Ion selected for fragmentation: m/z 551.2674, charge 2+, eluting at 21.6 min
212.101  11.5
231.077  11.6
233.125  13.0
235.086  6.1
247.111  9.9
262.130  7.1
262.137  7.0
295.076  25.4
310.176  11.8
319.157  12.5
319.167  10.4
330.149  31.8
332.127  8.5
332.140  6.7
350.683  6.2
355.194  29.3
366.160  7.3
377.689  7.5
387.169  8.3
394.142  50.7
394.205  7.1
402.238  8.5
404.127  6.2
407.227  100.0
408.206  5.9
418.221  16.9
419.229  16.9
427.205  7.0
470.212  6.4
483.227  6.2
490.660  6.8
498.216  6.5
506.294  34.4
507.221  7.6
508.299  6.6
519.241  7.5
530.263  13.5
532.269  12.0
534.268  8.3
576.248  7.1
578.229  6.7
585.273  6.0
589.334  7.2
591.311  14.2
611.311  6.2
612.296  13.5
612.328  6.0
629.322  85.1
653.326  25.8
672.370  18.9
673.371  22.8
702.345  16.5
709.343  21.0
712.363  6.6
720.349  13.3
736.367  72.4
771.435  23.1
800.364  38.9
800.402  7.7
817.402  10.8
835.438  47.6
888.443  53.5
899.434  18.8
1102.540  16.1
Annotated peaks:
310.176 → y2
407.227 → y3
506.294 → y4
653.326 → y5
800.364 → y6
899.434 → y7
589.334 → y5-CH4SO
736.367 → y6-CH4SO
835.438 → y7-CH4SO
578.229 → b5-H2O
394.142 → internal VM[Oxidation]M[Oxidation]
507.221 → internal M[Oxidation]VPY
Call: TTVM[Oxidation]M[Oxidation]VPYK
ID confidence: 0.99
Elemental formula: C48H80N10O15S2
Error: -4.0 ppm
Backbone bonds with an ion: 6 of 8
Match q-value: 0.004
Measured neutral mass: 1100.520 Da
Order not shown by the fragments: Y8-K9
Apparently also in the isolation window: VIASTPNVGDK (2+), giving y2 262.137, y3 319.157, y5 532.269, y6 629.322, y8 817.402, y9 888.443

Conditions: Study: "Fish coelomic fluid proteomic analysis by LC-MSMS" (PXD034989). Enzyme used for proteolysis: trypsin. Instrument: timsTOF Pro.